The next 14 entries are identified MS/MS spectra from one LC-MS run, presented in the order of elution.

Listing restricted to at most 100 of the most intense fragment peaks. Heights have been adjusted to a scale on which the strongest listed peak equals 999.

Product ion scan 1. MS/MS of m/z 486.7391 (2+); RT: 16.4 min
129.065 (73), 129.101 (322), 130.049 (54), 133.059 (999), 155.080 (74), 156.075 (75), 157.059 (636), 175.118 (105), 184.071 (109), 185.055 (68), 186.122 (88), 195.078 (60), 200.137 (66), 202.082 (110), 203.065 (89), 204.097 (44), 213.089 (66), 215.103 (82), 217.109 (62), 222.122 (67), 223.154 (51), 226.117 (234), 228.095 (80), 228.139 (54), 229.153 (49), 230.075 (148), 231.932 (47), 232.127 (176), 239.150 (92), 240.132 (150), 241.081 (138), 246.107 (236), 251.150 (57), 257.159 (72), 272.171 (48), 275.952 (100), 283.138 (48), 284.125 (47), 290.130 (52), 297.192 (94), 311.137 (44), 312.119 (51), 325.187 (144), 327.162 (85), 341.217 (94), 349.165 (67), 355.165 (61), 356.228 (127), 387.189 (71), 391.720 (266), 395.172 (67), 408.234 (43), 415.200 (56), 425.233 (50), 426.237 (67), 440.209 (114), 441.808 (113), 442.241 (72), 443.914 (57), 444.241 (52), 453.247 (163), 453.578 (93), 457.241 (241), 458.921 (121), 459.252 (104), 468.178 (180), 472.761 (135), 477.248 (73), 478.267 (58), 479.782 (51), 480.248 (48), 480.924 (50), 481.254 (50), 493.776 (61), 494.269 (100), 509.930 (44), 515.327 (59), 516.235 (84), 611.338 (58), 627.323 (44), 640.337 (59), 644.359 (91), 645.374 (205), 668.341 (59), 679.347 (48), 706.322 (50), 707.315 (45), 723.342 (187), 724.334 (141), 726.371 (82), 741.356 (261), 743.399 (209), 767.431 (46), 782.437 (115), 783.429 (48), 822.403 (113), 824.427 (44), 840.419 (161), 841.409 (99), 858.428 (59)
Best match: NDGKTPGAVN - confident
Monoisotopic mass: 971.4672 Da | Cleavages seen: 6 of 9 | Measured neutral mass: 971.464 Da
Peak labels:
| m/z | ion |
|---|---|
| 133.06 | y1 |
| 741.36 | b8 |
| 457.24 | y5 |
| 226.12 | int PGA |
| 743.40 | y8 |
| 723.34 | b8-18 |
| 232.13 | y2 |
| 840.42 | b9 |
| 230.08 | b2 |
| 325.19 | int PGAV |
| 724.33 | b8-17 |
| 440.21 | y5-17 |
| 822.40 | b9-18 |
| 202.08 | a2 |
| 841.41 | y9-17 |
| 327.16 | int TPGA |
| 516.24 | b5 |
| 726.37 | y8-17 |
| 215.10 | y2-17 |
| 858.43 | y9 |
| 415.20 | b4 |

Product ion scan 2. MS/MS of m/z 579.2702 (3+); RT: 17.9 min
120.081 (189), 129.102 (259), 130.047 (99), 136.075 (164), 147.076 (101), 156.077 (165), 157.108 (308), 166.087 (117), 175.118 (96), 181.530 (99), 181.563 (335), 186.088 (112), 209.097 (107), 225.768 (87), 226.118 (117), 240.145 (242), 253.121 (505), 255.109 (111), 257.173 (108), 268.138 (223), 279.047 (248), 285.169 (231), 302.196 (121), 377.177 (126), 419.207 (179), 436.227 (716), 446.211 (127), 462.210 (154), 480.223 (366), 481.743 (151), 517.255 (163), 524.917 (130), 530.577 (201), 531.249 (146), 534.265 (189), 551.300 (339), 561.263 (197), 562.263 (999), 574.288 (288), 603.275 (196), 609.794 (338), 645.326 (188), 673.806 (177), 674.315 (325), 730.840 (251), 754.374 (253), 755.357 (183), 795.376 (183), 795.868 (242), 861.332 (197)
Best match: RFGQGAHHAAGQAGNEAG - fairly confident
Monoisotopic mass: 1734.7935 Da | Cleavages seen: 7 of 17 | Measured neutral mass: 1734.789 Da
Peak labels:
| m/z | ion |
|---|---|
| 609.79 | b12^2 |
| 754.37 | b7 |
| 730.84 | b15^2 |
| 120.08 | Imm-F |
| 645.33 | b13^2 |
| 795.38 | b16^2 |
| 517.26 | b10^2 |
| 481.74 | b9^2 |
| 147.08 | y2 |

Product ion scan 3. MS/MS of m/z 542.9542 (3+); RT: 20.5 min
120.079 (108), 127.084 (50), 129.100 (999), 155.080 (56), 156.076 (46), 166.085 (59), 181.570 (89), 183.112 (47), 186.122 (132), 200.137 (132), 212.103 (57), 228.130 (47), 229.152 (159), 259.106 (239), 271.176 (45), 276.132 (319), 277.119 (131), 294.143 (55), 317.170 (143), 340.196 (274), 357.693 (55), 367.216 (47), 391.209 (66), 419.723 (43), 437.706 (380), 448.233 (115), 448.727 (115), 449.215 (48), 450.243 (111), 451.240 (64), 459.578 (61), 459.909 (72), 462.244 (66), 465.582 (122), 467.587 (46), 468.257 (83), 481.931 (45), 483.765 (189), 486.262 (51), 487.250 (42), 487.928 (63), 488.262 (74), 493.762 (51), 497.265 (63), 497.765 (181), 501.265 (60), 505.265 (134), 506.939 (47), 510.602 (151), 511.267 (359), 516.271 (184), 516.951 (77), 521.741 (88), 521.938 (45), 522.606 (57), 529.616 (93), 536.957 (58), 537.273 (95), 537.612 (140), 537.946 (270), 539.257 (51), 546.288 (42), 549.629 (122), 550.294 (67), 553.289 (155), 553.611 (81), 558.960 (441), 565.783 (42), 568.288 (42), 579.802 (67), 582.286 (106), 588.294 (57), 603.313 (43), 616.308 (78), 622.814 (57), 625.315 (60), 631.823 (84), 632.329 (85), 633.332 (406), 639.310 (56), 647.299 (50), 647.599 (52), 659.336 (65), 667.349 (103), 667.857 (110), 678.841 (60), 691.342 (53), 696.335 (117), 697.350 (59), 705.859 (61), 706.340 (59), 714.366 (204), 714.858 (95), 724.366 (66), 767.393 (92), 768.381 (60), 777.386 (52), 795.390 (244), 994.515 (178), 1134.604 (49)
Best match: AKAGKGMHGGVPGGKQF - confident
Monoisotopic mass: 1625.8460 Da | Cleavages seen: 10 of 16 | Measured neutral mass: 1625.841 Da
Peak labels:
| m/z | ion |
|---|---|
| 633.33 | y6 |
| 276.13 | y2-18 |
| 340.20 | int PGGK |
| 537.95 | p-17^3 13C2 |
| 714.37 | y15^2 |
| 497.77 | b11^2 |
| 994.52 | b11 |
| 317.17 | y6^2 |
| 537.61 | p-17^3 13C |
| 200.14 | b2 |
| 277.12 | y2-17 |
| 448.23 | b10^2 |
| 667.86 | b15^2 13C |
| 120.08 | Imm-F |
| 667.35 | b15^2 |
| 537.27 | p-17^3 |
| 468.26 | int PGGKQ |
| 616.31 | y6-17 |
| 391.21 | b8^2 |
| 705.86 | y15-17^2 |
| 678.84 | y14^2 |
| 166.09 | y1 |
| 536.96 | p-18^3 |
| 212.10 | int PGG |
| 294.14 | y2 |
| 127.08 | b3-18^2 |
| 183.11 | b2-17 |
| 271.18 | b3 |
| 603.31 | b14^2 |
| 419.72 | b9^2 |
| 546.29 | b12^2 |

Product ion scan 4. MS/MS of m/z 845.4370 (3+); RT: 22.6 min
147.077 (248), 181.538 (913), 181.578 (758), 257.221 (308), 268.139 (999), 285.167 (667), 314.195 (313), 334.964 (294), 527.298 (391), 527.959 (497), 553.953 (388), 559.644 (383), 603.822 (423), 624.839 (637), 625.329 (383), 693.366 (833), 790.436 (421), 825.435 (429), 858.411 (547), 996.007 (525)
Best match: QRPPKPGGHHRHPPPPPFQNQQ - fairly confident
Monoisotopic mass: 2533.2952 Da | Cleavages seen: 6 of 21 | Measured neutral mass: 2533.289 Da
Peak labels:
| m/z | ion |
|---|---|
| 268.14 | b2-17 |
| 693.37 | b12^2 |
| 285.17 | b2 |
| 624.84 | b11^2 |
| 858.41 | y7 |
| 790.44 | b14^2 |
| 147.08 | y1 |

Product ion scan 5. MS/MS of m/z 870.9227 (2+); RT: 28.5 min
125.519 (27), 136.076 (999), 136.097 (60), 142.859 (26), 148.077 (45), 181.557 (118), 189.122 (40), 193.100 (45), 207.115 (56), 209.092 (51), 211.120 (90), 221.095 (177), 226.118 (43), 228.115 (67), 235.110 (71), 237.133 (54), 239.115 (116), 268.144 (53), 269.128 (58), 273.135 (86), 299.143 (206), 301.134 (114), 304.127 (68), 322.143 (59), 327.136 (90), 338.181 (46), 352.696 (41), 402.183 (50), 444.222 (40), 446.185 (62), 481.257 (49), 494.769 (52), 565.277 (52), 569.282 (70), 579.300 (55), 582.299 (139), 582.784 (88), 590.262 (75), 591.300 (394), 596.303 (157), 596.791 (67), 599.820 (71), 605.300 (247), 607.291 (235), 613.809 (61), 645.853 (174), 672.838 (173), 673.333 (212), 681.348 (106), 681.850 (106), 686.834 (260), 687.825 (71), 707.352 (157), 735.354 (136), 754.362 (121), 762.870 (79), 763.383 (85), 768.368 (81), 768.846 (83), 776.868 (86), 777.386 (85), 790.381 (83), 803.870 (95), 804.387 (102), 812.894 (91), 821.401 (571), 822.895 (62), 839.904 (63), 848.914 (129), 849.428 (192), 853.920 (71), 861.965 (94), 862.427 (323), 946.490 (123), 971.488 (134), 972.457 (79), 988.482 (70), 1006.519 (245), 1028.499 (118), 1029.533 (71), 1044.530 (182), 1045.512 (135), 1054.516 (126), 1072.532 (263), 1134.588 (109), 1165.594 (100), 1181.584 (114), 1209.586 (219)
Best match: YGTERQPRTHYYAV - confident
Monoisotopic mass: 1739.8380 Da | Cleavages seen: 8 of 13 | Measured neutral mass: 1739.831 Da
Peak labels:
| m/z | ion |
|---|---|
| 136.08 | Imm-Y |
| 862.43 | p-17^2 |
| 1072.53 | b9-17 |
| 686.83 | b11-17^2 |
| 605.30 | b10-17^2 |
| 1006.52 | y8 |
| 607.29 | b5 |
| 1209.59 | b10-17 |
| 221.10 | b2 |
| 645.85 | y10^2 |
| 707.35 | a6 |
| 735.35 | b6 |
| 971.49 | b8-17 |
| 1134.59 | y9 |
| 803.87 | b13-17^2 |
| 776.87 | b12^2 |
| 768.37 | b12-17^2 |
| 590.26 | b5-17 |
| 988.48 | b8 |
| 304.13 | b3-18 |
| 613.81 | b10^2 |
| 322.14 | b3 |
| 402.18 | int THY |
| 193.10 | a2 |
| 189.12 | y2 |
| 444.22 | int GTER |

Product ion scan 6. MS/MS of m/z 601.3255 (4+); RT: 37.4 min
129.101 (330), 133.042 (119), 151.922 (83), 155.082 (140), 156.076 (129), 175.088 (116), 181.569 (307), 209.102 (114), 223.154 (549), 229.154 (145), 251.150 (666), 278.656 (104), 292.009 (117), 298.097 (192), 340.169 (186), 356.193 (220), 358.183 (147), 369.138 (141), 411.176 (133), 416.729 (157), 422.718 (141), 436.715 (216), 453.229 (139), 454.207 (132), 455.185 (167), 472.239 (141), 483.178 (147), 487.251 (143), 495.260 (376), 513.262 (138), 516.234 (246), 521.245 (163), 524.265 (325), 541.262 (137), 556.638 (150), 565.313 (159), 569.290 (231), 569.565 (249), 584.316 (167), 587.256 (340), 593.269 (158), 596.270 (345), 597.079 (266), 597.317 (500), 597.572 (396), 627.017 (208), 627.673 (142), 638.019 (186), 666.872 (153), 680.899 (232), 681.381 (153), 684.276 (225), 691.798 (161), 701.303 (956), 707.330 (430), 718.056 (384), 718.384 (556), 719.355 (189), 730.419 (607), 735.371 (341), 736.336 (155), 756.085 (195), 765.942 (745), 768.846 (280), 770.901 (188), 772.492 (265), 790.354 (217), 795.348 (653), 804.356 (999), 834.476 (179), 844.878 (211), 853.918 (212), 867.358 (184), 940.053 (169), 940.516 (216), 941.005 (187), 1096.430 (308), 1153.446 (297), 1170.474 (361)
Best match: HLAMAPNHAVVSRMDKVERLK - fairly confident
Monoisotopic mass: 2401.2835 Da | Cleavages seen: 8 of 20 | Measured neutral mass: 2401.273 Da
Peak labels:
| m/z | ion |
|---|---|
| 765.94 | y13^2 |
| 251.15 | b2 |
| 730.42 | y12^2 |
| 718.38 | y19^3 13C |
| 223.15 | a2 |
| 718.06 | y19^3 |
| 735.37 | b7 |
| 129.10 | y1-18 |
| 524.27 | b5 |
| 597.08 | p-17^4 |
| 772.49 | y6 |
| 680.90 | y11^2 |
| 436.72 | b8^2 |
| 627.02 | y16^3 |
| 834.48 | y14^2 |
| 472.24 | b9^2 |
| 453.23 | b4 |
| 513.26 | b10-17^2 |

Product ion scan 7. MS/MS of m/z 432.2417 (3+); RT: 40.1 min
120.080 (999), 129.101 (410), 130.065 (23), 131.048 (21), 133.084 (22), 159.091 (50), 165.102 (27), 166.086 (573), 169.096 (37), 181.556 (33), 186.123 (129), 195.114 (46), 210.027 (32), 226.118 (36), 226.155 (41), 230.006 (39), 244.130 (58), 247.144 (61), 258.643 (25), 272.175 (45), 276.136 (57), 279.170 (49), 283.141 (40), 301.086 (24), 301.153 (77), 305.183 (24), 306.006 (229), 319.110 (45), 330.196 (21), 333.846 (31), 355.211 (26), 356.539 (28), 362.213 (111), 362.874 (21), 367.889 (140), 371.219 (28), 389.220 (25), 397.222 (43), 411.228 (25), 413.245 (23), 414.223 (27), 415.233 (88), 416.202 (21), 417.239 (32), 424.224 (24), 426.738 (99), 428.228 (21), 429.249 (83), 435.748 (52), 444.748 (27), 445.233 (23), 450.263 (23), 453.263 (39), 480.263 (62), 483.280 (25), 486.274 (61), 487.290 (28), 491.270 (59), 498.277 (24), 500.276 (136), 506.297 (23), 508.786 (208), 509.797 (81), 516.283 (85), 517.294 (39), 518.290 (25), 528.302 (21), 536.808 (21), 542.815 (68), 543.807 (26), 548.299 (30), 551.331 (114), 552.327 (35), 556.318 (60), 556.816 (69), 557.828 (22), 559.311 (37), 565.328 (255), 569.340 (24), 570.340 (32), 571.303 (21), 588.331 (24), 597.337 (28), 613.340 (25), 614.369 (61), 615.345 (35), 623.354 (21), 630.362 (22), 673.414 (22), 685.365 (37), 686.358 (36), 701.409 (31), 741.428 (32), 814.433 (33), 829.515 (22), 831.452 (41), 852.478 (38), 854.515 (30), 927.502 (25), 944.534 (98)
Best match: GKDKSPKFQLF - confident
Monoisotopic mass: 1293.7081 Da | Cleavages seen: 9 of 10 | Measured neutral mass: 1293.703 Da
Peak labels:
| m/z | ion |
|---|---|
| 120.08 | Imm-F |
| 166.09 | y1 |
| 565.33 | b10^2 |
| 508.79 | b9^2 |
| 500.28 | b9-17^2 |
| 186.12 | b2 |
| 362.21 | b7-18^2 |
| 516.28 | b5 |
| 429.25 | b4 |
| 301.15 | b3 |
| 556.82 | b10-17^2 |
| 614.37 | int PKFQL |
| 556.32 | b10-18^2 |
| 244.13 | int KD |
| 276.14 | int FQ |
| 435.75 | b8-18^2 |
| 279.17 | y2 |
| 226.16 | int PK |
| 283.14 | b3-18 |
| 169.10 | b2-17 |
| 741.43 | b7 |
| 371.22 | b7^2 |
| 444.75 | b8^2 |
| 258.64 | b5^2 |
| 613.34 | b6 |
| 411.23 | b4-18 |
| 389.22 | y3-18 |
| 498.28 | b5-18 |

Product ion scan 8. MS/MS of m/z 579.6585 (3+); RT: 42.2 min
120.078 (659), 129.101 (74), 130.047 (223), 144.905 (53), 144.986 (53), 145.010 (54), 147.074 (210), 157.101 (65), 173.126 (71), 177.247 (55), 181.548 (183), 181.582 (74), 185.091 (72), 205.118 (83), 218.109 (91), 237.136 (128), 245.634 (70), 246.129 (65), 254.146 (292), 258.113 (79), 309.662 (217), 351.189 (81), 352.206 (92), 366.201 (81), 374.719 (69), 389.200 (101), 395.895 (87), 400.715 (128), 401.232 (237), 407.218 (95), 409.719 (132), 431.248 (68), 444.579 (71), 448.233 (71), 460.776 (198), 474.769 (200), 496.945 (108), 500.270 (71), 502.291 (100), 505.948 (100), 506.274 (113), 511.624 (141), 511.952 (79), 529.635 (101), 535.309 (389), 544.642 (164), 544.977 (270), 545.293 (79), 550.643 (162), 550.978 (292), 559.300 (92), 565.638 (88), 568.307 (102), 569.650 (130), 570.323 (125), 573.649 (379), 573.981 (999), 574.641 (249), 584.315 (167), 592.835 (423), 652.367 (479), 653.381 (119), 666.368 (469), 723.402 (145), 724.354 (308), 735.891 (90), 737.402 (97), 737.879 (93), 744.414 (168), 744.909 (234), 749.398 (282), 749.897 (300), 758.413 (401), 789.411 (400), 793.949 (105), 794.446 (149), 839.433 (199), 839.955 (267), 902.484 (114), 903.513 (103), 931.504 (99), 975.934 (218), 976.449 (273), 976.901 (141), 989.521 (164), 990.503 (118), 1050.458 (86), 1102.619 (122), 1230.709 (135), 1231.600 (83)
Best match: RGHRQLSLPRFPSVS - confident
Monoisotopic mass: 1735.9594 Da | Cleavages seen: 8 of 14 | Measured neutral mass: 1735.954 Da
Peak labels:
| m/z | ion |
|---|---|
| 573.98 | p-17^3 |
| 120.08 | Imm-F |
| 666.37 | b11-17^2 |
| 592.84 | b10-17^2 |
| 758.41 | b13-17^2 |
| 789.41 | y7 |
| 535.31 | int HRQL |
| 573.65 | p-18^3 |
| 254.15 | b4^2 |
| 309.66 | b5-17^2 |
| 474.77 | b8^2 |
| 989.52 | y9 |
| 723.40 | b12^2 |
| 1230.71 | y11 |
| 409.72 | b7-17^2 |
| 1102.62 | y10 |
| 389.20 | y4 |
| 931.50 | b8-17 |
| 205.12 | y2 |
| 351.19 | b3 |
| 366.20 | b6-17^2 |
| 245.63 | b4-17^2 |
| 374.72 | b6^2 |

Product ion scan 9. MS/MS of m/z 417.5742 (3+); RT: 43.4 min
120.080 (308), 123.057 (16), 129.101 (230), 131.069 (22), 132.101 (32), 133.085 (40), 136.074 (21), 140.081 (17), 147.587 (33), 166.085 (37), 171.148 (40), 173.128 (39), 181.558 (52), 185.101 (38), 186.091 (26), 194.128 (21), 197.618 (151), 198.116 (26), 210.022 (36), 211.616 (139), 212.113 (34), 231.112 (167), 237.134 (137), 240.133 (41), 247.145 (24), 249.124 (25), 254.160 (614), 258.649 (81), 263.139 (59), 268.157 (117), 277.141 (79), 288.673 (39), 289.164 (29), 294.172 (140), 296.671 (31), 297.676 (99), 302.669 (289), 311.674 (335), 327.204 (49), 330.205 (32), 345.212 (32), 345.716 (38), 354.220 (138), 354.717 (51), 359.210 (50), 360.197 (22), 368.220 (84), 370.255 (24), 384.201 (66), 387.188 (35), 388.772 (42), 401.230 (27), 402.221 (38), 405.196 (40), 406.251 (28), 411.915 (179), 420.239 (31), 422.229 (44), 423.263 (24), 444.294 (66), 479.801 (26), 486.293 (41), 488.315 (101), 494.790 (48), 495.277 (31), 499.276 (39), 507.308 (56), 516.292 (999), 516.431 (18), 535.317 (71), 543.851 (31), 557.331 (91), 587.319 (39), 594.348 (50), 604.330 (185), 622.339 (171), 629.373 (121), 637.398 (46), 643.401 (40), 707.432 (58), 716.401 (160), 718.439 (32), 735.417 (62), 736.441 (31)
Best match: HRQLSLPRFP - confident
Monoisotopic mass: 1249.7044 Da | Cleavages seen: 7 of 9 | Measured neutral mass: 1249.701 Da
Peak labels:
| m/z | ion |
|---|---|
| 516.29 | y4 |
| 254.16 | int PR |
| 311.67 | b5^2 |
| 120.08 | Imm-F |
| 302.67 | b5-18^2 |
| 604.33 | b5-18 |
| 622.34 | b5 |
| 716.40 | y6 |
| 294.17 | b2 |
| 211.62 | b3^2 |
| 629.37 | y5 |
| 268.16 | b4^2 |
| 557.33 | y9^2 |
| 368.22 | b6^2 |
| 258.65 | y4^2 |
| 277.14 | b2-17 |
| 735.42 | b6 |
| 263.14 | y2 |
| 707.43 | a6 |
| 594.35 | a5 |
| 359.21 | b6-18^2 |
| 494.79 | b8^2 |
| 422.23 | b3 |
| 405.20 | b3-17 |
| 147.59 | b2^2 |
| 401.23 | y3-18 |

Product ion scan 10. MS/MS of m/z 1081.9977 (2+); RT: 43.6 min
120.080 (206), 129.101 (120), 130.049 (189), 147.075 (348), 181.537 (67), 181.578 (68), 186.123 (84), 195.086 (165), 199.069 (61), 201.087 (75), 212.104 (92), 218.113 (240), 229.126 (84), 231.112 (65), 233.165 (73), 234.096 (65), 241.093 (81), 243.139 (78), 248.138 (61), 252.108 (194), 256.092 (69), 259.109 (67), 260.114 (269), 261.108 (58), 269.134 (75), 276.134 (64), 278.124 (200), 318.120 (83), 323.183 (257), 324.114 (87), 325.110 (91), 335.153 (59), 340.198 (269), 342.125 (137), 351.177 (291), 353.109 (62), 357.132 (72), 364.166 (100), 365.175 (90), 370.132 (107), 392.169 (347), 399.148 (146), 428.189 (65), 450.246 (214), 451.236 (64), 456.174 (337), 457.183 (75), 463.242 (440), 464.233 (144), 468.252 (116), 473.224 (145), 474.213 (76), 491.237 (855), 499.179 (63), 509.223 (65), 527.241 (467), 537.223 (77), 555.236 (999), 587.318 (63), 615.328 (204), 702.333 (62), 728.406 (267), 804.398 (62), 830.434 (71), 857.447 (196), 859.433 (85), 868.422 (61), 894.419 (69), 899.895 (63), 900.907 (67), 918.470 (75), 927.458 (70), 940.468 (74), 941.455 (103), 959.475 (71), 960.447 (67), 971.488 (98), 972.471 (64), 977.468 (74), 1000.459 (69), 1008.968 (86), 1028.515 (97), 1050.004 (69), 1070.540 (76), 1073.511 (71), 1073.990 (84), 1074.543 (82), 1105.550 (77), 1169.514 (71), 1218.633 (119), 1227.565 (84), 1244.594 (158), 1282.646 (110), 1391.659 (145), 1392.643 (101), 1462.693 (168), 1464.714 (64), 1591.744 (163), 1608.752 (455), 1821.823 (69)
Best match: GM[Oxidation]HGGVPGGKQFIENGSEFAQ - fairly confident
Monoisotopic mass: 2161.9851 Da | Cleavages seen: 9 of 20 | Measured neutral mass: 2161.981 Da
Peak labels:
| m/z | ion |
|---|---|
| 555.24 | b6 |
| 491.24 | b6-64 |
| 527.24 | a6 |
| 1608.75 | y15 |
| 147.08 | y1 |
| 392.17 | b5-64 |
| 456.17 | b5 |
| 351.18 | int HGGV |
| 340.20 | int PGGK |
| 218.11 | y2 |
| 120.08 | Imm-F |
| 615.33 | int PGGKQF |
| 278.12 | b3-64 |
| 252.11 | int HGG |
| 130.05 | y1-17 |
| 1591.74 | y15-17 |
| 399.15 | b4 |
| 342.13 | b3 |
| 1218.63 | b13-64 |
| 1282.65 | b13 |
| 212.10 | int PGG |
| 365.18 | y3 |
| 324.11 | b3-18 |
| 1008.97 | b20^2 |
| 1105.55 | b12-64 |
| 537.22 | b6-18 |
| 201.09 | y2-17 |
| 1000.46 | b20-17^2 |
| 894.42 | b10 |
| 1050.00 | p-64^2 |
| 899.90 | b18^2 |
| 702.33 | b9-64 |

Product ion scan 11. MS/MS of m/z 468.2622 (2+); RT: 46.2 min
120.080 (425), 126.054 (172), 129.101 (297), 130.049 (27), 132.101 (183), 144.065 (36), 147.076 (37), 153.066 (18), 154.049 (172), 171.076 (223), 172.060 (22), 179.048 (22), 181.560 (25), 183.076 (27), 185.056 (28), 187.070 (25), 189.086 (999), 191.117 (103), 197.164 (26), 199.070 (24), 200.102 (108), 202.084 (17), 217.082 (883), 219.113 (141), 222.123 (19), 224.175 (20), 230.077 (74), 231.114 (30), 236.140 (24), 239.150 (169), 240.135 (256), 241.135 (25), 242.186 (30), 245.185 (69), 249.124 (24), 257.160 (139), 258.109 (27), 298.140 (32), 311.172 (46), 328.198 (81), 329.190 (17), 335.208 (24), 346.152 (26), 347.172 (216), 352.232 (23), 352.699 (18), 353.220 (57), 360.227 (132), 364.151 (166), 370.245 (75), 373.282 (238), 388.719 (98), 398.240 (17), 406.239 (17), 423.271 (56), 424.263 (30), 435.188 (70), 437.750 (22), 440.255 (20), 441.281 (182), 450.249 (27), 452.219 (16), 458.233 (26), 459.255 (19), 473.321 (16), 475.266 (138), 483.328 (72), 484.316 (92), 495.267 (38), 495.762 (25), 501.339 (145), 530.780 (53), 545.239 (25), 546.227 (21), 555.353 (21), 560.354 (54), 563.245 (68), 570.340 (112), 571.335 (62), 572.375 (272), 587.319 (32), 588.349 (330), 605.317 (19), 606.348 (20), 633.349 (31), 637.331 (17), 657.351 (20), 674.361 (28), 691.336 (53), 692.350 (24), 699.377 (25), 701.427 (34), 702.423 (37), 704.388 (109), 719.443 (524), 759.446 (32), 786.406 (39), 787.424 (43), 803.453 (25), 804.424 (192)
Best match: SEFAQKLL - confident
Monoisotopic mass: 934.5124 Da | Cleavages seen: 6 of 7 | Measured neutral mass: 934.510 Da
Peak labels:
| m/z | ion |
|---|---|
| 189.09 | a2 |
| 217.08 | b2 |
| 719.44 | y6 |
| 120.08 | Imm-F |
| 572.38 | y5 |
| 373.28 | y3 |
| 347.17 | int FAQ |
| 804.42 | b7 |
| 132.10 | y1 |
| 441.28 | int AQKL |
| 364.15 | b3 |
| 501.34 | y4 |
| 219.11 | int FA |
| 257.16 | int QK |
| 475.27 | int FAQK |
| 360.23 | y6^2 |
| 200.10 | int AQ |
| 191.12 | int FA-28 |
| 484.32 | y4-17 |
| 328.20 | int AQK |
| 370.25 | int QKL |
| 483.33 | y4-18 |
| 435.19 | b4 |
| 245.19 | y2 |
| 563.25 | b5 |
| 691.34 | b6 |
| 786.41 | b7-18 |
| 702.42 | y6-17 |
| 242.19 | int KL |
| 545.24 | b5-18 |
| 199.07 | b2-18 |
| 555.35 | y5-17 |
| 459.26 | p-18^2 |

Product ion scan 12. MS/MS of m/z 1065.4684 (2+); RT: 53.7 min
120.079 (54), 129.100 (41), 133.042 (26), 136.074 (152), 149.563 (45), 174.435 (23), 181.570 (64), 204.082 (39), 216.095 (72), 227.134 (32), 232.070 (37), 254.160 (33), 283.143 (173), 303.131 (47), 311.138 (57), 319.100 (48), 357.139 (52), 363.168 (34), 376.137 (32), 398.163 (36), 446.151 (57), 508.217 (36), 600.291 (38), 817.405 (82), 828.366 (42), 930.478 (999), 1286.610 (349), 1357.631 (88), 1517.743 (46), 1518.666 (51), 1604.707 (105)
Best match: YFSQSC[Carbamidomethyl]APGSDPRSNLC[Carbamidomethyl]AL - fairly confident
Monoisotopic mass: 2128.9306 Da | Cleavages seen: 5 of 18 | Measured neutral mass: 2128.922 Da
Peak labels:
| m/z | ion |
|---|---|
| 930.48 | y8 |
| 1286.61 | y12 |
| 283.14 | a2 |
| 136.07 | Imm-Y |
| 1604.71 | y15 |
| 216.10 | int SQ |
| 311.14 | b2 |
| 120.08 | Imm-F |
| 357.14 | int PGSD |
| 508.22 | b4-18 |
| 363.17 | y3 |
| 254.16 | int PR |
| 133.04 | Imm-C(cam) |

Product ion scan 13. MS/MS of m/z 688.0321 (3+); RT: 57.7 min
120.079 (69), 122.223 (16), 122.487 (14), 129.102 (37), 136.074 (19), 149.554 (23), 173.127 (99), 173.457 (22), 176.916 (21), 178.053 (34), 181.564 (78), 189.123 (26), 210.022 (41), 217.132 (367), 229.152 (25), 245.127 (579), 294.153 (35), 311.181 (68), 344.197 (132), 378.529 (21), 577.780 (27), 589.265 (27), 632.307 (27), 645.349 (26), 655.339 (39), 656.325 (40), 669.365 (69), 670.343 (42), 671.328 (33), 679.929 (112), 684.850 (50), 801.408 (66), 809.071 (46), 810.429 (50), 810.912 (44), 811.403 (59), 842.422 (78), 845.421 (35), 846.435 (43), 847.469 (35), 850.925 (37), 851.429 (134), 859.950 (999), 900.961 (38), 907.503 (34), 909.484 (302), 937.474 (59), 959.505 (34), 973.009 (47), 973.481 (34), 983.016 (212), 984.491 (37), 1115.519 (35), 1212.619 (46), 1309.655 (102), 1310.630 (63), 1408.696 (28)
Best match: PFVPGRVPPSSFSRFSQAV - fairly confident
Monoisotopic mass: 2061.0796 Da | Cleavages seen: 8 of 18 | Measured neutral mass: 2061.074 Da
Peak labels:
| m/z | ion |
|---|---|
| 859.95 | y16^2 |
| 245.13 | b2 |
| 217.13 | a2 |
| 909.48 | y17^2 |
| 983.02 | y18^2 |
| 851.43 | y16-17^2 |
| 344.20 | b3 |
| 1309.66 | y12 |
| 669.37 | b13-18^2 |
| 120.08 | Imm-F |
| 311.18 | int PGR |
| 937.47 | b17^2 |
| 973.01 | b18^2 |
| 1212.62 | y11 |
| 655.34 | y12^2 |
| 900.96 | y17-17^2 |
| 1408.70 | y13 |
| 189.12 | y2 |

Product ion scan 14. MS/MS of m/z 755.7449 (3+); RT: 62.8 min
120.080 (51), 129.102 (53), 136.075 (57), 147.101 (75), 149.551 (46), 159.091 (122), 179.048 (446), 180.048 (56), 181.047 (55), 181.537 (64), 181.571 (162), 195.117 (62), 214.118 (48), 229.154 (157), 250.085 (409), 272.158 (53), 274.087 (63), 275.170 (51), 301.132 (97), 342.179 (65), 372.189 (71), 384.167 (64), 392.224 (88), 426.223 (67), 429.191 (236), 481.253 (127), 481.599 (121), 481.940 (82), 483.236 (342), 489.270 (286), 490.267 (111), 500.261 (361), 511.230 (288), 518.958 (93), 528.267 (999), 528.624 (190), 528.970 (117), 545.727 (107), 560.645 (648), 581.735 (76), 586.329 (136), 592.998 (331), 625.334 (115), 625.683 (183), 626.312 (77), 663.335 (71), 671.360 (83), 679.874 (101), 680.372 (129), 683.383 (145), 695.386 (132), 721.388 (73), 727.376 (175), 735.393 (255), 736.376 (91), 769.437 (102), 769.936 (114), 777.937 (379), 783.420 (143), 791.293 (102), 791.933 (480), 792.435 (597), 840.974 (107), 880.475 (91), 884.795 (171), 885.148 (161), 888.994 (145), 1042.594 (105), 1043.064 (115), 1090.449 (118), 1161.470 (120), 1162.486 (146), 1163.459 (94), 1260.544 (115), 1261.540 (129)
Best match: [Gln->pyro-Glu]-QRFSRRPYLPGQLPPPPLY - fairly confident
Monoisotopic mass: 2264.2218 Da | Cleavages seen: 7 of 18 | Measured neutral mass: 2264.213 Da
Peak labels:
| m/z | ion |
|---|---|
| 792.44 | b13^2 13C |
| 791.93 | b13^2 |
| 489.27 | y4 |
| 735.39 | b12^2 |
| 888.99 | b15^2 |
| 683.38 | y6 |
| 783.42 | b13-17^2 |
| 586.33 | y5 |
| 1042.59 | b18^2 |
| 880.48 | b15-17^2 |
| 392.22 | y3 |
| 671.36 | b11^2 |
| 136.08 | Imm-Y |
| 120.08 | Imm-F |

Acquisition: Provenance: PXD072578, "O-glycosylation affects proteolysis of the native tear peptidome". The material is from Homo sapiens. Digestion: none; peptides measured without protease treatment. Note that the data were acquired on Orbitrap Eclipse with HCD fragmentation.